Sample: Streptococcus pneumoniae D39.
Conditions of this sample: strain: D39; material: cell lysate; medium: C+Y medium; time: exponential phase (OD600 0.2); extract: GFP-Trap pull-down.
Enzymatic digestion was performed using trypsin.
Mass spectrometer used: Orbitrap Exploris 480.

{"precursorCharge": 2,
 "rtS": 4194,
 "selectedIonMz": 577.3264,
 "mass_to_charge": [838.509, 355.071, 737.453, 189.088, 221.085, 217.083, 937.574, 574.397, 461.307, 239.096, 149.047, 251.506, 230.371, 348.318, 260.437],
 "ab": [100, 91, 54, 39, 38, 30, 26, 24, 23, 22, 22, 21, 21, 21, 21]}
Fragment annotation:
838.509 y7
737.453 y6
189.088 a2
217.083 b2
937.574 y8
574.397 y5
461.307 y4
Assignment: DTVTYLVSKK
ID confidence: very high
Precursor mass error: -0.7 ppm
Bond coverage: 5 of 9
Source protein: Small ribosomal subunit protein bS1 (rpsA, Q8CWR9)
Location: 82-91
Taxon: Streptococcus pneumoniae
Measured neutral mass: 1152.638 Da
Order taken from the database: D1-T2, V7-K10